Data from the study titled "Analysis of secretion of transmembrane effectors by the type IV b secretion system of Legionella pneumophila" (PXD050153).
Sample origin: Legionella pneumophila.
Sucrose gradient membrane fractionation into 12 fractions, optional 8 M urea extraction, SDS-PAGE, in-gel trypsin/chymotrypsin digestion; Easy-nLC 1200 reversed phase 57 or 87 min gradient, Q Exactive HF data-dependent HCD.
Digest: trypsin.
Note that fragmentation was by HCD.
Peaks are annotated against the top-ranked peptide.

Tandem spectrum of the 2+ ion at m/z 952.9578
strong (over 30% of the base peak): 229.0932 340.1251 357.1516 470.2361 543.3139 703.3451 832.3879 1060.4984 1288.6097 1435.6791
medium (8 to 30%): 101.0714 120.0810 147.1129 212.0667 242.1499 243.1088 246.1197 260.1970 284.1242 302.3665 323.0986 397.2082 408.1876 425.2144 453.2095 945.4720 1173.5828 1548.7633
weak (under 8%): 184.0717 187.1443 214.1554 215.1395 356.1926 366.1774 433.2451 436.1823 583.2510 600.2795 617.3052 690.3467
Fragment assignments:
101.0714	immonium Q
120.0810	immonium F
147.1129	y_1
212.0667	b_2-NH3
214.1554	internal QL-CO
229.0932	b_2
242.1499	internal QL
243.1088	internal NQ
260.1970	y_2
284.1242	internal PGE
340.1251	b_3-NH3
356.1926	internal NQL
357.1516	b_3
397.2082	internal PGEI
453.2095	b_4-NH3
470.2361	b_4
543.3139	y_5
600.2795	b_5-NH3
617.3052	b_5
703.3451	y_6
832.3879	y_7
945.4720	y_8
1060.4984	y_9
1173.5828	y_10
1288.6097	y_11
1435.6791	y_12
1548.7633	y_13
Peptide: NNQLFDLDIEC[Carbamidomethyl]PGEIK
Confidence: firm, 99%
Elemental formula: C82H129N21O29S
Calculated monoisotopic mass: 1903.8986 Da
Mass error: +1.3 ppm
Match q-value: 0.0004
Order not shown by the fragments: P12-E14